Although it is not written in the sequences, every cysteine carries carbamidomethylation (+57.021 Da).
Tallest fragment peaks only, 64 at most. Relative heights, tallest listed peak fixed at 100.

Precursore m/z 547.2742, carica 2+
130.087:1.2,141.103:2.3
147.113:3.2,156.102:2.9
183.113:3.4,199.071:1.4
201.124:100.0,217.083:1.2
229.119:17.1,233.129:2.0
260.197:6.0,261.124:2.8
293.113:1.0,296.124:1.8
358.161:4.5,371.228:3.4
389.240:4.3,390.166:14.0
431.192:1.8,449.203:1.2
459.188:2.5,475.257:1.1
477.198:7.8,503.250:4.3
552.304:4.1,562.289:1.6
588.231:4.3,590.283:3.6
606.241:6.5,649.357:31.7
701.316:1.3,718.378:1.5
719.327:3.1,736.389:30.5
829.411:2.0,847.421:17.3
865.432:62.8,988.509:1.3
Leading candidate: DIESPYEIK (confidence 0.99)
Modifications: none
Chemical formula: C49H76N10O18
Precursor neutral mass: 1092.534 Da
Residues the ladder does not order: D1-I2
Ions assigned:
130.087:1.2 <y1-17>,141.103:2.3 <?>
147.113:3.2 <y1>,156.102:2.9 <?>
183.113:3.4 <?>,199.071:1.4 <int ES-18>
201.124:100.0 <a2>,217.083:1.2 <int ES>
229.119:17.1 <b2>,233.129:2.0 <int PY-28>
260.197:6.0 <y2>,261.124:2.8 <int PY>
293.113:1.0 <int YE>,296.124:1.8 <?>
358.161:4.5 <b3>,371.228:3.4 <y3-18>
389.240:4.3 <y3>,390.166:14.0 <int PYE>
431.192:1.8 <?>,449.203:1.2 <?>
459.188:2.5 <?>,475.257:1.1 <?>
477.198:7.8 <int ESPY>,503.250:4.3 <int PYEI>
552.304:4.1 <y4>,562.289:1.6 <?>
588.231:4.3 <?>,590.283:3.6 <?>
606.241:6.5 <?>,649.357:31.7 <y5>
701.316:1.3 <?>,718.378:1.5 <y6-18>
719.327:3.1 <?>,736.389:30.5 <y6>
829.411:2.0 <?>,847.421:17.3 <y7-18>
865.432:62.8 <y7>,988.509:1.3 <?>

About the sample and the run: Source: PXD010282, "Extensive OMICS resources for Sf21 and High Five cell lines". The study covers Spodoptera frugiperda and Trichoplusia ni. The sample: strain: High Five; material: cells; extract: tryptic peptides, high pH reversed-phase prefractionated; method: MaxQuant Andromeda peak list, HCD FTMS. Cleaved with trypsin. Note that fragments of known charge are reported as if singly charged.